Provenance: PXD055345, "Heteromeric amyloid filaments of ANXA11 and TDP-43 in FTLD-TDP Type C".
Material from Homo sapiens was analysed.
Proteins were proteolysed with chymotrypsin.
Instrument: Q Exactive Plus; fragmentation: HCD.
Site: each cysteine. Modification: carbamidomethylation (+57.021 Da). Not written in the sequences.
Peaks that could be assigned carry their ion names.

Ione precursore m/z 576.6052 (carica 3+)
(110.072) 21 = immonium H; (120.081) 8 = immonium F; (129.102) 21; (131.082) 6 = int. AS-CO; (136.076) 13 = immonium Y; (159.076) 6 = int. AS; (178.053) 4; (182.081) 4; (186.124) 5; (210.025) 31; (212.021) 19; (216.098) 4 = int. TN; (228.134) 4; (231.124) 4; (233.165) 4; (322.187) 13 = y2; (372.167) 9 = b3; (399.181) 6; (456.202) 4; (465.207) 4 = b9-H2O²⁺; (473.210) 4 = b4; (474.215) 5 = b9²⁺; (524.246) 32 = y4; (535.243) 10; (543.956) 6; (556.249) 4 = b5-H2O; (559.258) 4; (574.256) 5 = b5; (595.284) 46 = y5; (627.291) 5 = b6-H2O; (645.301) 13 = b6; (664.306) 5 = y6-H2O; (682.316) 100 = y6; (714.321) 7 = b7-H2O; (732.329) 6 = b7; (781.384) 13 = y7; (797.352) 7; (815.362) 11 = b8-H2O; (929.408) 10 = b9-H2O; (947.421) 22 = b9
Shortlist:
- YAHTTASTNVSASDRF (near certain)
PTMs: none
Molecular formula: C73H110N22O27
Theoretical neutral mass: 1726.7911 Da
Error: +1.6 ppm
Neutral mass: 1726.794 Da
Residues whose order the peaks leave open: Y1-H3, T8-N9, S13-D14, R15-F16